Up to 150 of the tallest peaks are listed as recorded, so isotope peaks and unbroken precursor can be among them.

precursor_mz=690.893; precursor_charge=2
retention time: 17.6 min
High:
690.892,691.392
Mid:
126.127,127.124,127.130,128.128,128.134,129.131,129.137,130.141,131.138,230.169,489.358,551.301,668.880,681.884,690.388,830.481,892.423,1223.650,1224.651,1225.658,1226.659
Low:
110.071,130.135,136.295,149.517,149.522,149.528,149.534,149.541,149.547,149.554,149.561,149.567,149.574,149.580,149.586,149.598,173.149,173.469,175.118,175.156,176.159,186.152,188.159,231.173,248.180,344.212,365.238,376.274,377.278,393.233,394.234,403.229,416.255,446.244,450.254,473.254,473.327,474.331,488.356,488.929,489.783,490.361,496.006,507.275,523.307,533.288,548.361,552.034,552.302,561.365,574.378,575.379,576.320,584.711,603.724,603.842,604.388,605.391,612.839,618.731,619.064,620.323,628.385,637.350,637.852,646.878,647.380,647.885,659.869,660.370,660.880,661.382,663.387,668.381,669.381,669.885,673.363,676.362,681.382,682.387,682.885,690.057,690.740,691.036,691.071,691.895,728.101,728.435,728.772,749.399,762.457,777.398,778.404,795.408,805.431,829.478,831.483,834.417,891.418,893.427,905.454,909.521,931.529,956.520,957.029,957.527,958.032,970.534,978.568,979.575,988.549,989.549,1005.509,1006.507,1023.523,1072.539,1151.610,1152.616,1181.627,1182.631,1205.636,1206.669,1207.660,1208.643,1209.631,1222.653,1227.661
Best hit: (+229.16)-YGTPEDLK(+229.16) (confidence 99%)
PTMs: a TMT 6/10/11-plex tag on the N-terminus and a TMT 6/10/11-plex tag on K8
Calculated mass: 1379.7702 Da
Explained intensity: 69%
Neutral mass: 1379.771 Da
Order taken from the database: P4-E5
Ion assignments:
y1: 376.274
y2: 489.358
y3: 604.388
y5: 830.481
y6: 931.529
y7: 988.549
b1: 393.233
b2: 450.254
b3: 551.301
b5: 777.398
b6: 892.423
b7: 1005.509
y7-H2O: 970.534
b3-H2O: 533.288
a1: 365.238
a3: 523.307
a5: 749.399
prec-H2O(2+): 681.884
prec(2+): 690.892
tag ion: 230.169
reporter ion: 126.127
reporter ion: 127.124
reporter ion: 127.130
reporter ion: 128.128
reporter ion: 128.134
reporter ion: 129.131
reporter ion: 129.137
reporter ion: 130.135
reporter ion: 130.141
reporter ion: 131.138
tag ion isotope: 231.173
y1 isotope: 377.278
b1 isotope: 394.234
y2 isotope: 490.361
b3 isotope: 552.302
y3 isotope: 605.391
prec-H2O(2+) isotope: 682.387
prec-H2O(2+) 2nd isotope: 682.885
prec(2+) isotope: 691.392
prec(2+) 2nd isotope: 691.895
b5 isotope: 778.404
y5 isotope: 831.483
b6 isotope: 893.427
y7 isotope: 989.549
b7 isotope: 1006.507

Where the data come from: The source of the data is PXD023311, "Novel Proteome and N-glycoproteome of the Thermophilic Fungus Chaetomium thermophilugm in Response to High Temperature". The sample was sourced from Thermochaetoides thermophila. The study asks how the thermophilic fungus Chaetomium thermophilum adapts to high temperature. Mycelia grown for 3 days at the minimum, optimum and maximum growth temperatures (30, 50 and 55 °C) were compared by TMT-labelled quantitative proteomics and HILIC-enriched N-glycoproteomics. Protein cleavage by trypsin. These are HCD spectra acquired on Q Exactive Plus.